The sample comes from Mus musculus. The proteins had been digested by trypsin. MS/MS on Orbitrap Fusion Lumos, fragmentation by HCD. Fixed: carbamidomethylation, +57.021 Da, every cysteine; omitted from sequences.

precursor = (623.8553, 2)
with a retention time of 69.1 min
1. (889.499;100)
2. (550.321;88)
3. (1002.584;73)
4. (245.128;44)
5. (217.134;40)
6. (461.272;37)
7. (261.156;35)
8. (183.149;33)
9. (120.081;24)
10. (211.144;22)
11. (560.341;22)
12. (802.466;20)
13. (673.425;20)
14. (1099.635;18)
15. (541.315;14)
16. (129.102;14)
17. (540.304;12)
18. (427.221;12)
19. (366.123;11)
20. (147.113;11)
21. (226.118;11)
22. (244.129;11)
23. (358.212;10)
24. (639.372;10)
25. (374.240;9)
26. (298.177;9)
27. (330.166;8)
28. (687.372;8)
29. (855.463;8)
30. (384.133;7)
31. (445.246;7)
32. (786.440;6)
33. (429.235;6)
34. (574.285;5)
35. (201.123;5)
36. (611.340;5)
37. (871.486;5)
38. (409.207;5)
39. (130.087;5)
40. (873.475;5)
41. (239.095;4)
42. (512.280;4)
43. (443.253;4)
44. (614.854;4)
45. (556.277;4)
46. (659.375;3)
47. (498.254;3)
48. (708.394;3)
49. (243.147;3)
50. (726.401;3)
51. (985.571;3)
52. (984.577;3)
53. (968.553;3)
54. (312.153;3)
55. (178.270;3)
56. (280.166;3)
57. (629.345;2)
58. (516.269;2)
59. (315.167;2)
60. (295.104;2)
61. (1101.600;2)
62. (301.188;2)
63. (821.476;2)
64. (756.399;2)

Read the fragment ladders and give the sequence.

Precursor record: m/z 623.8553 | charge 2+ | neutral mass 1245.696 Da.

Reading from the C-terminal end, the y series starts at water plus a proton (19.018):
y1 147.113: +128.095 = K
y2 261.156: +114.043 = N
y3 374.240: +113.084 = L/I
y4 461.272: +87.032 = S
y5 560.341: +99.069 = V
y6 673.425: +113.084 = L/I
y7 802.466: +129.041 = E
y8 889.499: +87.033 = S
y9 1002.584: +113.085 = L/I
y10 1099.635: +97.051 = P
From the last y ion to the whole peptide (MH+): 147.07 = F

From a start of one proton (1.007), the b ions read from the N-terminal end:
b2 245.128: +244.121 = a gap (could be F + P, or L/I + M, in either order)
b3 358.212: +113.084 = L/I
b4 445.246: +87.034 = S
b5 574.285: +129.039 = E
b6 687.372: +113.087 = L/I
b7 786.440: +99.068 = V
b8 873.475: +87.035 = S
Mass difference, last b ion to MH+ minus H2O: 355.22 = an open gap

FPLSELVSINK is the matched peptide, and its calculated mass is 1245.697 Da. The ladders do not distinguish L from I.

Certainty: 0.99
Peak annotations: y8 889.499 | y10^2 550.321 | y9 1002.584 | b2 245.128 | a2 217.134 | y4 461.272 | y2 261.156 | PL-CO internal 183.149 | Imm-F 120.081 | PL internal 211.144 | y5 560.341 | y7 802.466 | y6 673.425 | y10 1099.635 | y10-H2O^2 541.315 | y1-H2O 129.102 | PLSEL internal 540.304 | PLSE internal 427.221 | y1 147.113 | y2-NH3 244.129 | b3 358.212 | PLSELV internal 639.372 | y3 374.240 | PLS internal 298.177 | LSE internal 330.166 | b6 687.372 | b8-H2O 855.463 | b4 445.246 | b7 786.440 | SELV internal 429.235 | b5 574.285 | LS internal 201.123 | y8-H2O 871.486 | y1-NH3 130.087 | b8 873.475 | LSEL internal 443.253 | precursor-H2O^2 614.854 | b5-H2O 556.277 | a6 659.375 | y2-H2O 243.147 | y9-H2O 984.577 | b9-H2O 968.553 | LSE-H2O internal 312.153 | PLS-H2O internal 280.166 | SIN internal 315.167